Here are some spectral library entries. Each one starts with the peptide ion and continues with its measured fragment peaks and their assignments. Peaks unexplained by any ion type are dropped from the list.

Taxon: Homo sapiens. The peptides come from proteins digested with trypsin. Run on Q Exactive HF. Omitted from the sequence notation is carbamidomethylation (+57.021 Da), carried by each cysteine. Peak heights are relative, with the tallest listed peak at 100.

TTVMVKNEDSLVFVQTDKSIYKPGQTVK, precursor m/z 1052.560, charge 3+
226.15=11 int(KP)
284.16=54 b3-H2O
302.17=42 b3
433.21=41 b4
501.23=10 b9-NH3 2+
514.26=12 b5-H2O
532.28=14 b5
624.87=23 y11 2+
629.36=100 y6
757.45=30 y7
920.51=39 y8
1018.49=13 b9
1046.88=13 parent-NH3 3+
1047.22=35 parent-NH3 3+ isotope
1069.58=11 y19 2+
1120.62=37 y10
1127.12=12 y20 2+
1248.68=50 y22 2+
1312.70=40 b23 2+
1317.66=34 b12
1362.23=13 y24 2+
1464.77=36 b13
1592.84=12 y14
1691.90=12 b15
1838.98=13 y16
ID confidence: very high